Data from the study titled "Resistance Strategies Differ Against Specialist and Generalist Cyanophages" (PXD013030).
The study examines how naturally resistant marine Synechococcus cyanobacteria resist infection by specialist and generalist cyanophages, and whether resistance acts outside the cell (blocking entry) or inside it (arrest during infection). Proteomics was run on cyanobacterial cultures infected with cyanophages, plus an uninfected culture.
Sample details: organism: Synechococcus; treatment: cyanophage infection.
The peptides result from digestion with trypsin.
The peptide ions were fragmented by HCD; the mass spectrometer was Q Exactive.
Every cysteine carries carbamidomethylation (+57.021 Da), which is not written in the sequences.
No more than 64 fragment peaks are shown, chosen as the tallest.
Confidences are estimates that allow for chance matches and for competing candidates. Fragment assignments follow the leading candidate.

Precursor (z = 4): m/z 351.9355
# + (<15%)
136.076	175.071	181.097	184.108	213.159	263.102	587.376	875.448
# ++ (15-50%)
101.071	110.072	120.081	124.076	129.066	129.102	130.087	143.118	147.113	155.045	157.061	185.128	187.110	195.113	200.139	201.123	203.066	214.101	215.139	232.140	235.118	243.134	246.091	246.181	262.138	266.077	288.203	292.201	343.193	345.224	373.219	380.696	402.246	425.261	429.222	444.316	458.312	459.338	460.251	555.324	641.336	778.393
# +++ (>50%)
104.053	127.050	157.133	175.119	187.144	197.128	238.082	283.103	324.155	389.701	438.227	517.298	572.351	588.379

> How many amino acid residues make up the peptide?
Number of residues: 12.

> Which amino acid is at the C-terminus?
R, arginine.

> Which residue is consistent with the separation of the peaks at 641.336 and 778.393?
The difference is 137.057, which corresponds to histidine (H), residue mass 137.059.

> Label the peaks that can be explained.
y1+ = 175.119, y2+ = 288.203, y3+ = 425.261, y5+ = 641.336, y6+ = 778.393, y6++ = 389.701, y7+ = 875.448, y7++ = 438.227, b2+ = 215.139, y6-H2O++ = 380.696, y7-H2O++ = 429.222, b2-H2O+ = 197.128, a2+ = 187.144, imm. H = 110.072

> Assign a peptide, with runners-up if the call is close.
TLSDLPHTDHIR
ID confidence: 99%

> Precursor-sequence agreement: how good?
Computed m/z 351.9362, giving -2.0 ppm error.